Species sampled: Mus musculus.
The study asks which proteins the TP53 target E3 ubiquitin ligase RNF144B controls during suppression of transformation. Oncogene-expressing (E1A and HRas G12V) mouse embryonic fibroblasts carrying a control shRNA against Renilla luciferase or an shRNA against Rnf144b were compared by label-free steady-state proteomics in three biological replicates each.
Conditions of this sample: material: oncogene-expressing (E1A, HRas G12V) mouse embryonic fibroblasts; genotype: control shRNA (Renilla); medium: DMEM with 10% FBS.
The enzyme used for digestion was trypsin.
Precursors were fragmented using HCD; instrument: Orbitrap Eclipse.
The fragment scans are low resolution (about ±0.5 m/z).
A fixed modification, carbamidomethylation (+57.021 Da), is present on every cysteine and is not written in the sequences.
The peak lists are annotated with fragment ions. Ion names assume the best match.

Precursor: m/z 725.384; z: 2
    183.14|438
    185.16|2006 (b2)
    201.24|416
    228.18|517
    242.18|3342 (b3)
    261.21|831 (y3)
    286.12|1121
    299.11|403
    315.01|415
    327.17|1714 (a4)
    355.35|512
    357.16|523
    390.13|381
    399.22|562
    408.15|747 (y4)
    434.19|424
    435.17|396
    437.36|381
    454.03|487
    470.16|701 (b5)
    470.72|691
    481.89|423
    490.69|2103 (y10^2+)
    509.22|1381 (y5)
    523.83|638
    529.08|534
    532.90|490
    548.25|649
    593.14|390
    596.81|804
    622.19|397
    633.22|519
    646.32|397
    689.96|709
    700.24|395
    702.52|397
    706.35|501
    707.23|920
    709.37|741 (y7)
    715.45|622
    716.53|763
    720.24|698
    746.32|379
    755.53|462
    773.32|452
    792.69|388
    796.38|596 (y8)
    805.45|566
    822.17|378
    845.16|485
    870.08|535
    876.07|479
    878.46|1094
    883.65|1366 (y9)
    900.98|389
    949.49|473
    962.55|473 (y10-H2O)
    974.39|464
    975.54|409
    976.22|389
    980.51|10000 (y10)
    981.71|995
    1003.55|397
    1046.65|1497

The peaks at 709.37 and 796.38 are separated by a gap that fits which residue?
Difference 87.01, in line with serine (S) (residue mass 87.03).

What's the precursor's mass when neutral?
It comes to 1448.753 Da, via (m/z − 1.00728) × 2.

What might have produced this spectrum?
* ALGLDPSSSITFGGK (99%)